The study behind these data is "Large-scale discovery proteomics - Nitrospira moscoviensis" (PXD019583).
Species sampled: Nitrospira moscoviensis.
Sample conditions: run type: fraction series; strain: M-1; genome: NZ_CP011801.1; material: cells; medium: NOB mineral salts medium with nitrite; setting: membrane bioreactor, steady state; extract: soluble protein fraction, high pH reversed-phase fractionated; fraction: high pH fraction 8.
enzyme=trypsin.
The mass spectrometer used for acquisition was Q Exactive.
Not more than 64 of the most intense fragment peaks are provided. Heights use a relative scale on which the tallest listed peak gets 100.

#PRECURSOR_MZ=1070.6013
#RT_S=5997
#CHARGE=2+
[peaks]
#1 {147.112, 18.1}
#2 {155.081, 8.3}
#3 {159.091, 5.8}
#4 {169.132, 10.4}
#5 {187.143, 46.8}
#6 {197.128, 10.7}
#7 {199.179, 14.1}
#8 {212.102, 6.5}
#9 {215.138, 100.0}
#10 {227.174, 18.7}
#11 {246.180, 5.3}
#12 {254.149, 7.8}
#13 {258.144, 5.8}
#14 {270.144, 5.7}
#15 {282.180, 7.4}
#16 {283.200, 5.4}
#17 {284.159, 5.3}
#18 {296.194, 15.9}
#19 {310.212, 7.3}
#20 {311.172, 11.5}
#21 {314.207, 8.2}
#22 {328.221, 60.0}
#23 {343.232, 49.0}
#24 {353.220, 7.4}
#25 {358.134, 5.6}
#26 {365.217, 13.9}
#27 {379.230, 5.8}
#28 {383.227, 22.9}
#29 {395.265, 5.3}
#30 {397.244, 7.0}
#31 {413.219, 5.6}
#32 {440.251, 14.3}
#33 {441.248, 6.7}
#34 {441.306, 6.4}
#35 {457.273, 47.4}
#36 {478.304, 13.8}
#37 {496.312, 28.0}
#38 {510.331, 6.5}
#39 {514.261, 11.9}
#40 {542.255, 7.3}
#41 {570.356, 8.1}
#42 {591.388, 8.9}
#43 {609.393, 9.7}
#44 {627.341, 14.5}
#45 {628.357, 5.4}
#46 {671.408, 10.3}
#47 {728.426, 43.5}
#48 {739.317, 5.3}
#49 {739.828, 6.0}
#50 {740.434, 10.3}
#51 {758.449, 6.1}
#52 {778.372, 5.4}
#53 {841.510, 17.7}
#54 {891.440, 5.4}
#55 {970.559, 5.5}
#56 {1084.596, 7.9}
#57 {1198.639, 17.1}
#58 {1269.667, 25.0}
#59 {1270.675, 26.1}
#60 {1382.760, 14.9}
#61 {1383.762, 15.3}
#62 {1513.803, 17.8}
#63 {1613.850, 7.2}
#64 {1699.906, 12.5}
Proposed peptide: TILISVMLANNEIGTINPVK (0.99)
Elemental formula: C95H166N24O29S | Monoisotopic mass: 2139.1973 Da | Matched intensity: 73% | Cleavages seen: 17 of 19 | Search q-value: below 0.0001 | Organism: Nitrospira moscoviensis | Observed mass: 2139.188 Da
Fragment annotation:
y1: 147.112
a2: 187.143
b2-H2O: 197.128
int. IL-CO: 199.179
int. NP: 212.102
b2: 215.138
int. IL: 227.174
y2: 246.180
int. LIS-H2O: 296.194
b3-H2O: 310.212
int. NPV: 311.172
int. LIS: 314.207
b3: 328.221
y3: 343.232
int. NNE: 358.134
y4-NH3: 440.251
b4: 441.306
y4: 457.273
b5-H2O: 510.331
y5: 570.356
b6-H2O: 609.393
y6: 671.408
y7: 728.426
b7-H2O: 740.434
b7: 758.449
y8: 841.510
y9: 970.559
y10: 1084.596
y11: 1198.639
y12: 1269.667
y12 isotope: 1270.675
y13: 1382.760
y13 isotope: 1383.762
y14: 1513.803
y16: 1699.906